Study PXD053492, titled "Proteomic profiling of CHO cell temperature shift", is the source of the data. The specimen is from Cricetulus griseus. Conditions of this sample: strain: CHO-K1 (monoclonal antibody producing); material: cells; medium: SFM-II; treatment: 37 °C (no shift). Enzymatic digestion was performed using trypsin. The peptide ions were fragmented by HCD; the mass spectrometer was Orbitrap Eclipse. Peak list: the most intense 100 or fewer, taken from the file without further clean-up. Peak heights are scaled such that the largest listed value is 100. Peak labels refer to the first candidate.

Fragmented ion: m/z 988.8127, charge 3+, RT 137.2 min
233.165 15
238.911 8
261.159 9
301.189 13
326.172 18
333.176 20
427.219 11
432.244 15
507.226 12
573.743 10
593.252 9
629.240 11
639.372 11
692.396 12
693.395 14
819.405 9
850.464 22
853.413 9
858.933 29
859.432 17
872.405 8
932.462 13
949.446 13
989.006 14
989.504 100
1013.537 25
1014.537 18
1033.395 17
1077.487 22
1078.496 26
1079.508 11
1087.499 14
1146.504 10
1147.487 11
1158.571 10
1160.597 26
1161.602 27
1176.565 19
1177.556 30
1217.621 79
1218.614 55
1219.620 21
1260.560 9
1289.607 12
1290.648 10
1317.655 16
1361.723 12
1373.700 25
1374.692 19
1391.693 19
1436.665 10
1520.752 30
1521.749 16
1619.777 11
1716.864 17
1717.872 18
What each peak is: 333.176: y3 +ADK | 432.244: y4 +V | 692.396: y6 +FL | 850.464: y8 +SA | 1013.537: y9 +Y | 1160.597: y10 +F | 1217.621: y11 +G | 1373.700: y13 +GV | 1520.752: y14 +F | 629.240: b6 | 1033.395: b10 | 1146.504: b11 +L | 1014.537: y9 isotope | 1161.602: y10 isotope | 1374.692: y13 isotope | 1521.749: y14 isotope
First choice: AQEDGQSTSELIGQFGVGFYSAFLVADK [0.90]
Calculated mass: 2963.4189 Da; Intensity explained: 35%; Bond coverage: 12 of 27; From protein: Endoplasmin (Hsp90b1, G3HQM6); Residues: 181-208; Residues the ladder does not order: A1-Q6, S7-E10, I12-Q14, G16-V17, S21-A22, F23-L24, A26-K28